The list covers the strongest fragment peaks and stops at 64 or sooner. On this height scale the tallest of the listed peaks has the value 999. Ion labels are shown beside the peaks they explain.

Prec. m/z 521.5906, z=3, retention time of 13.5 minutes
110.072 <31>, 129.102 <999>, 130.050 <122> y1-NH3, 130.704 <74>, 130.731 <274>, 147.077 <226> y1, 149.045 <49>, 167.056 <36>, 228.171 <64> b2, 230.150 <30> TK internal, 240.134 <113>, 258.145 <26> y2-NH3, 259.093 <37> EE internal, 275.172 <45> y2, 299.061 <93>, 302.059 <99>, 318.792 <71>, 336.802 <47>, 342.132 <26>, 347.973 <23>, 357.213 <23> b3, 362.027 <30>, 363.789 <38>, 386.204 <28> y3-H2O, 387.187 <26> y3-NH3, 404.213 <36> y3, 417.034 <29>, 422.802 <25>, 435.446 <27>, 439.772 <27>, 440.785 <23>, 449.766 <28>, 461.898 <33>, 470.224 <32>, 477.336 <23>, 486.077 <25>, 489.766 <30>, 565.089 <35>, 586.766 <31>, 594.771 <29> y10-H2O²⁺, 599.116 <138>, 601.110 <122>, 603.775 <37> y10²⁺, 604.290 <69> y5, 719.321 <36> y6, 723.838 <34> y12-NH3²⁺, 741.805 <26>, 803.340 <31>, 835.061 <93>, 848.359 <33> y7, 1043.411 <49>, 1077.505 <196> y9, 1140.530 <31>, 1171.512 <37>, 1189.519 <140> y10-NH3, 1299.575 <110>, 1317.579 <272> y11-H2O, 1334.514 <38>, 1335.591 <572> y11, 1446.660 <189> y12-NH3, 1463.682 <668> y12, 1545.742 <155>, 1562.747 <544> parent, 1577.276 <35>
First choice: VKEETKEDAEEKQ
Est. probability: 0.99
Other possibilities: none
Modified residues: none | Chemical formula: C64H107N17O28 | Error: +1.8 ppm | Share of listed intensity explained: 52% | Backbone bonds with an ion: 10 of 12 | From protein: Ran-specific GTPase-activating protein (RANBP1, P43487) | Organism: Homo sapiens | Order not fixed by the main ion series: T5-K6, A9-E10

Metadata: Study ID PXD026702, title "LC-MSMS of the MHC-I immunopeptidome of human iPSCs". This sample is of Homo sapiens origin. Sample details: strain: Fibro-iPSC; material: cells; treatment: untreated; extract: MHC class I immunoprecipitation (W6/32). No digest: the peptides were measured without adding a protease. Source instrument: Q Exactive HF.